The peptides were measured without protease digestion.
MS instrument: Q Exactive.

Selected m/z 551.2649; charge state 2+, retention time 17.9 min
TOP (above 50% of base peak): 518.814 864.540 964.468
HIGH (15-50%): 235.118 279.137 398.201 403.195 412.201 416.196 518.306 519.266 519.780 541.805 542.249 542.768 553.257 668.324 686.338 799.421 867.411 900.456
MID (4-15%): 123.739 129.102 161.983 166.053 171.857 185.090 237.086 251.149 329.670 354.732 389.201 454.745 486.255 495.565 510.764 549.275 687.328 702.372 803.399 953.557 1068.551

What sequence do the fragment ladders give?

Precursor neutral mass is 1100.515 Da (m/z 551.2649, charge state 2+).

y-ion series, C-terminus onward, starting at 19.018 (water plus a proton):
y1 166.053: +147.035 = M(+15.99)
y2 279.137: +113.084 = L/I
y3 416.196: +137.059 = H
y4 553.257: +137.061 = H
y(n) 867.411: +314.154 = a gap, perhaps Q + W
y(n) 964.468: +97.057 = P
Delta (MH+ - last y): 137.05 = H

b ions in order from the N-terminus, measured from a proton (1.007):
b2 235.118: +234.111 = a gap, perhaps A + Y, or F + S, or H + P
b(n) 549.275: +314.157 = a gap, perhaps K + W, or Q + W
b(n) 686.338: +137.063 = H
From the final b ion to the whole peptide (MH+ minus water): 397.17 = a stretch that the mass alone does not identify

Putting the steps together: HP[314.157]HHLM[+15.9949]. This is not a full sequence. Read L as L or I.

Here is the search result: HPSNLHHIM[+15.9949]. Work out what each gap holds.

- SNL: calculated 314.159, observed 314.157
The peptide's calculated mass is 1100.519 Da.

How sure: near certain
Peak assignments: {"964.468": "y8", "686.338": "b6", "235.118": "b2", "867.411": "y7", "412.201": "b7^2", "519.266": "precursor-CH4SO^2", "553.257": "y4", "403.195": "b7-H2O^2", "416.196": "y3", "668.324": "b6-H2O", "279.137": "y2", "549.275": "b5", "166.053": "y1", "251.149": "int(LH)", "185.090": "int(PS)"}